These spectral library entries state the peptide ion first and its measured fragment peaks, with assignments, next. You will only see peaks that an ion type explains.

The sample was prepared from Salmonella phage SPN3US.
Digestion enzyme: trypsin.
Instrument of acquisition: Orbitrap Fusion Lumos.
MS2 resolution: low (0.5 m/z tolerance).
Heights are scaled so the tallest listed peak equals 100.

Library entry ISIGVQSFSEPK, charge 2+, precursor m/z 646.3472
120.2 47 imm F
129.2 77 y1-H2O+
147.2 79 y1+
173.2 54 a2+
183.3 25 b2-H2O+
201.2 66 b2+
226.2 50 y2-H2O+
244.2 79 y2+
353.2 30 b4-H2O+
355.2 30 y3-H2O+
371.3 24 b4+
460.3 24 y4+
546.4 24 y10++
637.4 43 prec-H2O++
694.3 52 y6+
805.4 29 y7-NH3+
822.4 54 y7+
823.5 26 y7+ M+1
921.4 24 y8+
978.5 100 y9+
1030.7 24 b10-H2O+
1048.5 40 b10+
Conf.: 99%